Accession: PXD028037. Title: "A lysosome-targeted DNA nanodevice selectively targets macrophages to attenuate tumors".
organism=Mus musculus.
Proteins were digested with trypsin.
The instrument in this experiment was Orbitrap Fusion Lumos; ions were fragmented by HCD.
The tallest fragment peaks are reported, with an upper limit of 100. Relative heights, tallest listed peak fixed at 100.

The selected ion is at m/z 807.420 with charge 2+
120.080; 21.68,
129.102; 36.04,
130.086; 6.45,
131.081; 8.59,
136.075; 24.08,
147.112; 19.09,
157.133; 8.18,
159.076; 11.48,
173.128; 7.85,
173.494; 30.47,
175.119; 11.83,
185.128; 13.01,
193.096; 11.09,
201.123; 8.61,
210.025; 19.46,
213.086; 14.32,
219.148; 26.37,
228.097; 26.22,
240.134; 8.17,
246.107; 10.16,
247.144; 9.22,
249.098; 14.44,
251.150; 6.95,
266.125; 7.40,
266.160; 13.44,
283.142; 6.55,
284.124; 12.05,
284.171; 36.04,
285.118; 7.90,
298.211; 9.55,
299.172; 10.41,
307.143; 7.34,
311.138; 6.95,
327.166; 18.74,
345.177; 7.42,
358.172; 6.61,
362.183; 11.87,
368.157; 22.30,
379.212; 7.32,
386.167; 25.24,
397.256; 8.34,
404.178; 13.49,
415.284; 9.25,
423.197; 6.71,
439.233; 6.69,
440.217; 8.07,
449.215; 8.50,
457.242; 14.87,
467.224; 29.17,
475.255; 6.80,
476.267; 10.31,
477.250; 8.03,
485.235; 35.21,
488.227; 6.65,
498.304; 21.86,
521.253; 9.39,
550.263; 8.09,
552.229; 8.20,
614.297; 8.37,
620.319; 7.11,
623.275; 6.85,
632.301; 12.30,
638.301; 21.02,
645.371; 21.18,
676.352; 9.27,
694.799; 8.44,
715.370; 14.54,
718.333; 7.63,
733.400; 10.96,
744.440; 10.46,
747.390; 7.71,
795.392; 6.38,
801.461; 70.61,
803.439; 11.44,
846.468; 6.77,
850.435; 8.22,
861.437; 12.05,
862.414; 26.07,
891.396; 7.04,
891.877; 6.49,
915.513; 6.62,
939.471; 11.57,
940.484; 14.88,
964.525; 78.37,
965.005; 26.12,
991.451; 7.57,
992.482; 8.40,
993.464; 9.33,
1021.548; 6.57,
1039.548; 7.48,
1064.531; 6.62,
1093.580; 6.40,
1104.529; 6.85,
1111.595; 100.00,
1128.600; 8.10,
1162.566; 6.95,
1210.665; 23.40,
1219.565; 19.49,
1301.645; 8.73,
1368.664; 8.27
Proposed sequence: GTSGTVFYGVFTLHK [0.99]
Modifications: none | Formula: C76H112N18O21 | Share of listed intensity explained: 50% | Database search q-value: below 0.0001 | Stretches of unproven order: G1-T2, G4-T5
Identified fragments: 1111.60 y9 | 964.53 y8 | 801.46 y7 | 129.10 y1-H2O | 284.17 y2 | 485.24 b6-H2O | 219.15 int VF-CO | 228.10 b3-H2O | 386.17 b5-H2O | 136.08 Y immonium | 1210.67 y10 | 498.30 y4 | 120.08 F immonium | 645.37 y5 | 147.11 y1 | 404.18 b5 | 266.16 y2-H2O | 632.30 b7-H2O | 159.08 b2 | 744.44 y6 | 246.11 b3 | 676.35 y12-NH3^2 | 247.14 int VF | 201.12 int TV | 131.08 a2 | 397.26 y3 | 285.12 b4-H2O | 173.13 int TV-CO | 345.18 int SGTV | 251.15 int LH | 311.14 int FY | 283.14 int FY-CO | 130.09 y1-NH3 | 1093.58 y9-H2O